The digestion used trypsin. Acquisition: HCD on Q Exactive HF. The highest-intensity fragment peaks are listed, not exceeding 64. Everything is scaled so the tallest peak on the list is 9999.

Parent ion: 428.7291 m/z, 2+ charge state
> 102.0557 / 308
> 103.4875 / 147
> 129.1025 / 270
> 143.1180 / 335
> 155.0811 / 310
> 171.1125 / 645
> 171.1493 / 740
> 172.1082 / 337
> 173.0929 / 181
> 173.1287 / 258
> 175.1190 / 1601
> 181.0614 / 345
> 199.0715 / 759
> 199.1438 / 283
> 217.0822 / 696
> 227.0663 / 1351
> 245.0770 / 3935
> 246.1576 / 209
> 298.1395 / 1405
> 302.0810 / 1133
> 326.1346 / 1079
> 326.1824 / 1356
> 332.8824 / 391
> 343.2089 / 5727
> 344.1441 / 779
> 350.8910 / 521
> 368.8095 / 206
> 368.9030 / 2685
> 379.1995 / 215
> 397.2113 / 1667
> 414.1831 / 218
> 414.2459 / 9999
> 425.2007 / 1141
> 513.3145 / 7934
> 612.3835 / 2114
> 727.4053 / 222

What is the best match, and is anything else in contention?
1. EDVVAPAR | 99%

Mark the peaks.
y1 (175.12) | y2 (246.16) | y3 (343.21) | y4 (414.25) | y5 (513.31) | y6 (612.38) | y7 (727.41) | b2 (245.08) | b3 (344.14) | y3-NH3 (326.18) | b2-H2O (227.07) | b3-H2O (326.13) | b4-H2O (425.20) | a1 (102.06) | a2 (217.08) | int(VA-CO) (143.12) | int(VA) (171.11) | int(VV-CO) (171.15) | int(VV) (199.14)

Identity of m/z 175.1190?
Peak at m/z 175.1190, assigned y1: the last residue (R), charge 1+.

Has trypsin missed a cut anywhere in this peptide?
There are none.

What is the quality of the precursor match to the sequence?
The theoretical value, m/z 428.7298, yields a relative error of -1.6 ppm.